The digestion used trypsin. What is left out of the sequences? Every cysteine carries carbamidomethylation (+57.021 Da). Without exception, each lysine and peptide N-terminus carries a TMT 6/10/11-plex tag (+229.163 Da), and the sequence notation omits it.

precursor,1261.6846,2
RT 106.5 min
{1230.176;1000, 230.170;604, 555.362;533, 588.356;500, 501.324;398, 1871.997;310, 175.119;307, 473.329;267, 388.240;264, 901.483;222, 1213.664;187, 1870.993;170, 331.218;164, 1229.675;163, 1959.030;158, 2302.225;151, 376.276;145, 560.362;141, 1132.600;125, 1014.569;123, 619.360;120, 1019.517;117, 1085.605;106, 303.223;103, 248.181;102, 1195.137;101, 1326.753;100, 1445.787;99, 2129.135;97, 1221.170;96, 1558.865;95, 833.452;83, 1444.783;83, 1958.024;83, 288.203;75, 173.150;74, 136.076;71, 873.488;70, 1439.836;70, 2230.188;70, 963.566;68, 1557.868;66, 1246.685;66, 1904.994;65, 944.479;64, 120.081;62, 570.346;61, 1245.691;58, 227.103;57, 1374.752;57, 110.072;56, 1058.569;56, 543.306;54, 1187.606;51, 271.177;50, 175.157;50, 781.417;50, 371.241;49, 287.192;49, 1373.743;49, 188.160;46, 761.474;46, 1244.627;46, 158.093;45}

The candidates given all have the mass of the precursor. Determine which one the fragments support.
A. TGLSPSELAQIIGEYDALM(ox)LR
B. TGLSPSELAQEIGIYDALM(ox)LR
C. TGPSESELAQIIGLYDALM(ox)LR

Answer A: TGLSPSELAQIIGEYDALM(ox)LR. Matched b and y ions by option: 13 for A, 11 for B and 6 for C.

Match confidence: good, 90%
Fragment annotation: immonium Y = 136.076; y1-NH3 = 158.093; y1 = 175.119; intact tag = 230.170; y2-NH3 = 271.177; y2 = 288.203; a1 = 303.223; b1 = 331.218; y3-CH4SO = 371.241; b2 = 388.240; a3 = 473.329; b3 = 501.324; y5-CH4SO = 555.362; a4 = 560.362; b4-H2O = 570.346; b4 = 588.356; y5 = 619.360; y7-CH4SO = 833.452; a7 = 873.488; b7 = 901.483; b8 = 1014.569; y9-CH4SO = 1019.517; b9 = 1085.605; y10-CH4SO = 1132.600; b10 = 1213.664; parent-CH4SO++ = 1229.675; y11-CH4SO = 1245.691; y11-CH4SO isotope = 1246.685; b11 = 1326.753; y12-CH4SO = 1373.743; y12-CH4SO isotope = 1374.752; b12 = 1439.836; y13-CH4SO = 1444.783; y13-CH4SO isotope = 1445.787; y14-CH4SO = 1557.868; y14-CH4SO isotope = 1558.865; y17-CH4SO = 1870.993; y17-CH4SO isotope = 1871.997; y18-CH4SO = 1958.024; y18-CH4SO isotope = 1959.030
Probable second peptide in the scan: GHGTQAYIEGPELPAGTAIAVLEDVVTTGGSALK/3 at m/z 1261.03, with y1 = 376.276; y6 = 761.474; b6 = 781.417; b7 = 944.479; y8 = 963.566